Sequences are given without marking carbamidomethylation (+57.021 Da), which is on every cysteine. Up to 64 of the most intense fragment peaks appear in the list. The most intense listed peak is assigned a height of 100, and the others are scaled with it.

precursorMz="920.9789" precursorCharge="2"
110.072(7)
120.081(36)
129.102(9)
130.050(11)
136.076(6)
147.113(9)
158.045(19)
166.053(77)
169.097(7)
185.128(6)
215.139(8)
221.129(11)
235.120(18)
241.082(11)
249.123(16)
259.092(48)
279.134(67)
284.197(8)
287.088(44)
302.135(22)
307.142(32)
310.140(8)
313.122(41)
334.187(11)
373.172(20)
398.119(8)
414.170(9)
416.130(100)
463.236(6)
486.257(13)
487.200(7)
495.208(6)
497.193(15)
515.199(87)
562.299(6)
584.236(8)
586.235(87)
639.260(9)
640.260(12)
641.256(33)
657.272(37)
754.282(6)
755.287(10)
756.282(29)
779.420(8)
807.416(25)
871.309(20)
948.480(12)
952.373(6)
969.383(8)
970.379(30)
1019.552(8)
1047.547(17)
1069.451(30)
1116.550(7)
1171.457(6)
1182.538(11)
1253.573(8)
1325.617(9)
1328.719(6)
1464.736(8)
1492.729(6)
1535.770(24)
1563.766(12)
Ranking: {"SDVALVEPHVPAIVTFM[Oxidation]": "high, 99%"}
Calculated mass: 1839.9441 Da | Share of listed intensity explained: 22% | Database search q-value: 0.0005 | Neutral mass: 1839.943 Da | Order not fixed by the main ion series: S1-V3, V6-H9, P11-I13
Matched peaks: 110.07 imm. H; 120.08 imm. F; 166.05 y1; 249.12 y2-64; 302.14 b3; 313.12 y2; 373.17 b4; 414.17 y3; 486.26 b5; 948.48 b9; 1019.55 a10; 1047.55 b10; 1328.72 b13

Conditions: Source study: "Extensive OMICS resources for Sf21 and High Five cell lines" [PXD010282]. Species in the dataset: Spodoptera frugiperda and Trichoplusia ni. Conditions of this sample: strain: Sf21; material: cells; extract: tryptic peptides, high pH reversed-phase prefractionated; method: MaxQuant Andromeda peak list, HCD FTMS. The proteins had been digested by trypsin. Fragment m/z values are singly charged equivalents where a charge could be assigned, and as recorded otherwise.